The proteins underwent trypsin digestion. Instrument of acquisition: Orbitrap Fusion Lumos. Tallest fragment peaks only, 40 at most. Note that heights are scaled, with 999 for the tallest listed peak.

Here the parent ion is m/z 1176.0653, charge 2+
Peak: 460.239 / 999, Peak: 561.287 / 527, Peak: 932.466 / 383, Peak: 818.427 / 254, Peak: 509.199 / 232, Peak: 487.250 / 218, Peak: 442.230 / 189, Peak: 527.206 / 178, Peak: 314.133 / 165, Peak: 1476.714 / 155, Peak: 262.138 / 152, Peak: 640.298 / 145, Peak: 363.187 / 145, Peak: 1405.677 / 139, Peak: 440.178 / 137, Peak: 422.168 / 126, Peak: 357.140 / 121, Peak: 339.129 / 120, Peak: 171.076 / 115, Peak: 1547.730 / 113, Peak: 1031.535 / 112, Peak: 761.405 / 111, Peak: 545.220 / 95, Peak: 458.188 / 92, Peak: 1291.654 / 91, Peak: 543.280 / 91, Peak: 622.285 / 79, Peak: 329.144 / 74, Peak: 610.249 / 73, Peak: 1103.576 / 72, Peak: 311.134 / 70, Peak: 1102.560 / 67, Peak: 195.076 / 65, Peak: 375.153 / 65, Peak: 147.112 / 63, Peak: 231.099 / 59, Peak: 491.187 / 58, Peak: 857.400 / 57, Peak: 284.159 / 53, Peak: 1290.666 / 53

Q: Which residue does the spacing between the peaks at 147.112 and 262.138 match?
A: Delta = 115.026; match: aspartate (D) (residue mass 115.027).

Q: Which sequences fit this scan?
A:
- ETGSTSIQAADSTAVNGSITPTDK	secure, 99%

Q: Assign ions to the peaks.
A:
y1+: 147.112
y2+: 262.138
y3+: 363.187
y4+: 460.239
y5+: 561.287
y7+: 761.405
y8+: 818.427
y9+: 932.466
y10+: 1031.535
y11+: 1102.560
y13+: 1290.666
y14+: 1405.677
y15+: 1476.714
y16+: 1547.730
b2+: 231.099
b4+: 375.153
y4-H2O+: 442.230
y5-H2O+: 543.280
b4-H2O+: 357.140
b5-H2O+: 458.188
b6-H2O+: 545.220
b9-H2O+: 857.400
internal PTD: 314.133

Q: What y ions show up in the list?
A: y1, y2, y3, y4, y5, y7, y8, y9, y10, y11, y13, y14, y15 and y16.

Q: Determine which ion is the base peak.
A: m/z 460.239 is identified as y4+, representing the last 4 residues (PTDK), charge 1+.